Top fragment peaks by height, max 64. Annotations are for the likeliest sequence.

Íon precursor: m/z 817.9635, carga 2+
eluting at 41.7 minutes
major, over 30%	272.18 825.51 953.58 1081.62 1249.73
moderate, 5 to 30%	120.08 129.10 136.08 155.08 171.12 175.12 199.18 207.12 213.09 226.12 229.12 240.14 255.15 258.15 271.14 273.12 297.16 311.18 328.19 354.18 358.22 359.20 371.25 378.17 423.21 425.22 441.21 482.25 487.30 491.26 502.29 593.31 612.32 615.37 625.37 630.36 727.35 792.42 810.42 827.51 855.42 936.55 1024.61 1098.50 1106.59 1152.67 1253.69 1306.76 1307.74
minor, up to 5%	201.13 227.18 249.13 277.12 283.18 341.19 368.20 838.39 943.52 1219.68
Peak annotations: 155.08 int(GP) | 171.12 b2 | 175.12 y1 | 199.18 int(LL-CO) | 226.12 int(QP) | 227.18 int(LL) | 240.14 b3-H2O | 255.15 y2-NH3 | 258.15 b3 | 272.18 y2 | 273.12 int(GSAG) | 297.16 int(AQP) | 311.18 b4-H2O | 354.18 int(GAQP) | 368.20 b5-H2O | 371.25 y3 | 425.22 int(PAGAQ) | 502.29 y4 | 593.31 b8-H2O | 615.37 y5 | 625.37 y12^2 | 792.42 b10-H2O | 810.42 b10 | 825.51 y7 | 936.55 y8-NH3 | 953.58 y8 | 1024.61 y9 | 1152.67 y11 | 1249.73 y12 | 1306.76 y13
ID: IGSAGPAGAQPLLMVPR - 99%
Mods: none
Chemical formula: C72H123N21O20S
Monoisotopic mass: 1633.8974 Da
Intensity explained: 58%
Backbone bonds with an ion: 13 of 16
Protein: Protein argonaute-3 (AGO3, Q9H9G7)
Neutral mass: 1633.912 Da
Residues the ladder does not order: I1-G2, A7-G8, P11-L12

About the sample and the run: The biological source of the sample is Homo sapiens. Fragmentation technique: HCD.